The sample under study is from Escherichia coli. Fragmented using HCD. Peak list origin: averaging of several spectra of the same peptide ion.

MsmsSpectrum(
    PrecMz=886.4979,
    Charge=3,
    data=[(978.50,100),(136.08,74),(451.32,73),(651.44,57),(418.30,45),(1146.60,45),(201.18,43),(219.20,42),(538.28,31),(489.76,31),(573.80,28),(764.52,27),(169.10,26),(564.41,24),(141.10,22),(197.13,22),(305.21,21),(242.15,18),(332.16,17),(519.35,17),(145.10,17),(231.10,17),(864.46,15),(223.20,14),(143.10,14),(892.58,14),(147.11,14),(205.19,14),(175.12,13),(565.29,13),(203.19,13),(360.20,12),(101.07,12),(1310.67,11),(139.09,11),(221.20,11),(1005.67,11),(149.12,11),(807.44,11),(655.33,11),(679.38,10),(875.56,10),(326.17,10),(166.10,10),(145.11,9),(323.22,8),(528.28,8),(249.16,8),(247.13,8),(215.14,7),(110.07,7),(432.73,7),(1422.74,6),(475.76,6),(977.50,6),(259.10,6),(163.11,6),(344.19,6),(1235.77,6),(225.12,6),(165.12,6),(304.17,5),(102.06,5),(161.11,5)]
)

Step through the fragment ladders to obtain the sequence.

In neutral form, the 3+ precursor at m/z 886.4979 has a mass of 2656.472 Da.

y series, C-terminal residue first, counted from water plus a proton (19.018):
y1 451.32: +432.30 = K(+304.21)
y2 564.41: +113.09 = L/I
y3 651.44: +87.03 = S
y4 764.52: +113.08 = L/I
y5 892.58: +128.06 = Q
y6 1005.67: +113.09 = L/I
y8 1235.77: +230.10 = a gap, perhaps E + T, or M + V
Subtract the last y ion from the whole peptide (MH+): 1421.71 = a gap of unknown composition

In the b series, reading runs from the N-terminus and begins at a proton (1.007):
b1 418.30: +417.29 = L/I with the terminal +304.21
b2 519.35: +101.05 = T
b(n) 679.38: +160.03 = a gap, perhaps C + G
b(n) 807.44: +128.06 = Q
b(n) 864.46: +57.02 = G
b(n) 978.50: +114.04 = N
b(n) 1146.60: +168.10 = a gap, perhaps A + P
b(n) 1422.74: +276.14 = a gap, perhaps L/I + Y

Partial sequence: [iTRAQ8plex]-LT{160.03}QGN{168.10}{276.14}{230.10}LQLSLK[iTRAQ8plex]. I and L are not distinguished.

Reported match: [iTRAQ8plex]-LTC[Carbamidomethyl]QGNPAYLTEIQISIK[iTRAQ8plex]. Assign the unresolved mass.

The gap of 160.03 is C[Carbamidomethyl], calculated 160.031.
The gap of 168.10 is PA, calculated 168.090.
The gap of 276.14 is YL, calculated 276.147.
The gap of 230.10 is TE, calculated 230.090.
The peptide's calculated mass is 2656.472 Da.

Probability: 0.99
Matched peaks: Imm-Q 101.07; Imm-E 102.06; Imm-Y 136.08; int PA-CO 141.10; int PA 169.10; int LT-H2O 197.13; int LT 215.14; int TE 231.10; int IQ 242.15; intact tag 305.21; int LTE-H2O 326.17; int PAY 332.16; int LTE 344.19; b1 418.30; y1 451.32; b2 519.35; y2 564.41; y3 651.44; b3 679.38; y4 764.52; b4 807.44; b5 864.46; y5-NH3 875.56; y5 892.58; b6 978.50; y6 1005.67; b8 1146.60; y8 1235.77; b10 1422.74